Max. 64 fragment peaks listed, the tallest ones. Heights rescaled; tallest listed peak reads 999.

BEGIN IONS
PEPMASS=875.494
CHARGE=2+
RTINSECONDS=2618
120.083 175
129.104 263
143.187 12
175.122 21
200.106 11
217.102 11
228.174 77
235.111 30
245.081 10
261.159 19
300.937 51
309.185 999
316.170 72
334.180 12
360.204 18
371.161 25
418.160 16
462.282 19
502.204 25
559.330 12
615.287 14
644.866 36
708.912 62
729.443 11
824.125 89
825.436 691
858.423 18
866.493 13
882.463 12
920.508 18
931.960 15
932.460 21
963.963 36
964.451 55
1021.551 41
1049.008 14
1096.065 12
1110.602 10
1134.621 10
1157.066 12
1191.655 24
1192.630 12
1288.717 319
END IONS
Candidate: FSVKPGITGYNQAVLR (0.90)
Modifications: none; Calculated mass: 1748.9574 Da; Explained intensity: 26%; Protein: UDP-phosphate galactose phosphotransferase (CKN69_01950, A0A2R7ZZK1); Taxon: Carnobacterium divergens; Neutral mass: 1748.973 Da; Order not fixed by the main ion series: F1-S2, G6-I7, G9-L15
Marked peaks: 120.083 (F immonium), 175.122 (y1), 217.102 (b2-H2O), 235.111 (b2), 316.170 (b3-H2O), 334.180 (b3), 462.282 (b4), 559.330 (b5), 644.866 (y12++), 708.912 (y13++), 729.443 (b7), 866.493 (p-H2O++), 920.508 (y8), 1021.551 (y9), 1191.655 (y11), 1288.717 (y12)

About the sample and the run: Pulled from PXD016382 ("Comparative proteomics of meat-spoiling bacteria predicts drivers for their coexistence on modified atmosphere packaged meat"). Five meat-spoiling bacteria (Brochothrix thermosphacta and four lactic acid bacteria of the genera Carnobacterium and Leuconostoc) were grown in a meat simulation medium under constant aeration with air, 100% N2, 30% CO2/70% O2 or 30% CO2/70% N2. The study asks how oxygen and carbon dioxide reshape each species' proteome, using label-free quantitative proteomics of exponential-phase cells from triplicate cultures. Recorded for this sample: material: bacterial cells; medium: meat simulation medium; time: exponential growth phase. The protease used was trypsin. Tandem mass spectra were obtained on Q Exactive HF-X by means of HCD fragmentation.